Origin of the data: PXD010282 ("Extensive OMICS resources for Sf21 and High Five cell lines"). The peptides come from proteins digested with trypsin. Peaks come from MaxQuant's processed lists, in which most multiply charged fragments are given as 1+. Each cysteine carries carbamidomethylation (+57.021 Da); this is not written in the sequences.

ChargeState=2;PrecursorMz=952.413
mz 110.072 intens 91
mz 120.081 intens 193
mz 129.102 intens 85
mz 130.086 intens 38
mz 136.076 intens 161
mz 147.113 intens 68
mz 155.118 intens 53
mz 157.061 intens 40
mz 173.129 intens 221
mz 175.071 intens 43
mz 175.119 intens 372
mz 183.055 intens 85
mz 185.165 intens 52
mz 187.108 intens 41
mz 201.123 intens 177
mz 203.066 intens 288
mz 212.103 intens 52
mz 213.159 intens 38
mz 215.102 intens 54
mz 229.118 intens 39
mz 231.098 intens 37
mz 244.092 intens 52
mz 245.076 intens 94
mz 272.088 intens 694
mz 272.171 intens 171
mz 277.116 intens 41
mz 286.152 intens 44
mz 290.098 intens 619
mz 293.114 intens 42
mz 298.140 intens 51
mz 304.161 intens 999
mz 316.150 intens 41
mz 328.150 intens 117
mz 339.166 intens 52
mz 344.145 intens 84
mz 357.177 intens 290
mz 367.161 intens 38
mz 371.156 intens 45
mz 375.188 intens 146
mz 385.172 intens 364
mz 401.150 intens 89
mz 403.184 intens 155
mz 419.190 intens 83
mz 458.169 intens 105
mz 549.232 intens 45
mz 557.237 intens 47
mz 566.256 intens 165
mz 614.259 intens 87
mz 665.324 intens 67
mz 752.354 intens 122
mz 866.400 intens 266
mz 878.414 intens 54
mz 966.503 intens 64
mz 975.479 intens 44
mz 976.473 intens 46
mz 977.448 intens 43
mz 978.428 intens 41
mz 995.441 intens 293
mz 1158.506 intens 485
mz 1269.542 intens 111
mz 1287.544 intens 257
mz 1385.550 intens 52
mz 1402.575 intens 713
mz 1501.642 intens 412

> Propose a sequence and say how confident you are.
SDSIVDEYENSVFDER
Confidence in the match: 99%

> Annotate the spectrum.
304.161 y2, 1402.575 y11, 272.088 b3-H2O, 290.098 b3, 1158.506 y9, 1501.642 y12, 175.119 y1, 385.172 b4-H2O, 995.441 y8, 203.066 b2, 866.400 y7, 1287.544 y10, 173.129 int(SI-CO), 120.081 immonium F, 201.123 int(SI), 566.256 y4, 136.076 immonium Y, 403.184 b4, 375.188 a4, 752.354 y6, 1269.542 y10-H2O, 245.076 int(DE), 344.145 int(VDE), 419.190 y3, 665.324 y5, 215.102 int(VD), 185.165 int(IV-CO), 244.092 int(EN), 1385.550 y11-NH3, 298.140 int(DSI-H2O), 549.232 y4-NH3, 286.152 y2-H2O, 175.071 a2, 293.114 int(EY), 187.108 int(SV), 316.150 int(DSI), 213.159 int(IV)

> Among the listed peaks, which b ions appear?
b2, b3 and b4.

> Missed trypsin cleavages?
Missed cleavages: none.